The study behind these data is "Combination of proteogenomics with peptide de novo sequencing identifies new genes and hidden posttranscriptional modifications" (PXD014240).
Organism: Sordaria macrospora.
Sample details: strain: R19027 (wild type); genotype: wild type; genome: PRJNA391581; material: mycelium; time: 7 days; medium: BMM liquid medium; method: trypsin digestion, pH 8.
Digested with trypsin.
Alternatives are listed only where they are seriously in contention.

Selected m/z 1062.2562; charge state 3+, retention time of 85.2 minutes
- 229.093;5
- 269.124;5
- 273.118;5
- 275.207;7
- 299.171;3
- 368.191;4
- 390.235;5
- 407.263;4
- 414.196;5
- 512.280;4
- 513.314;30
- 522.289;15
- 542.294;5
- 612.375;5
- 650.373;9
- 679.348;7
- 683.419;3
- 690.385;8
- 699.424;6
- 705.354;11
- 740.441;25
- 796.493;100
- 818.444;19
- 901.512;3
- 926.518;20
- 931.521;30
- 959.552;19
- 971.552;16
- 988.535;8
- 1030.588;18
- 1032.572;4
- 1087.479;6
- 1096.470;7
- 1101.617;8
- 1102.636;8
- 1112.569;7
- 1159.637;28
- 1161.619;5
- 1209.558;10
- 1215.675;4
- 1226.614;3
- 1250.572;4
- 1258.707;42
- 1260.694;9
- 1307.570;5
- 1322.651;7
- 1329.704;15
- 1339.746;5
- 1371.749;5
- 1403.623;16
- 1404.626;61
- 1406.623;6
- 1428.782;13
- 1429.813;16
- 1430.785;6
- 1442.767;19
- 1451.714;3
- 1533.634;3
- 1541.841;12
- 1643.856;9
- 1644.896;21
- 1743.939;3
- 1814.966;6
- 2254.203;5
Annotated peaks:
  275.207 y2
  390.235 y3
  796.493 y7
  959.552 y8
  1030.588 y9
  1159.637 y10
  1258.707 y11
  1428.782 y13
  2254.203 y21
  299.171 b3
  414.196 b4
  542.294 b5
  705.354 b6
  818.444 b7
  931.521 b8
  988.535 b9
  1101.617 b10
  1215.675 b11
  1329.704 b12
  1541.841 b14
  1339.746 b25-H2O(2+)
  229.093 internal NN
  273.118 internal SQG
  407.263 internal PPLV
  522.289 internal PPLVD
Best candidate: LGQDKYLLGLNNLVSQGIVEAYPPLVDKK (high)
Formula: C146H238N36O43 | Theoretical neutral mass: 3183.7544 Da | Mass error: -2.4 ppm | Matched intensity: 50% | Cleavages seen: 19 of 28 | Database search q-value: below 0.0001 | Stretches of unproven order: L1-Q3, L13-V14, S15-Q16, G17-I18, P23-V26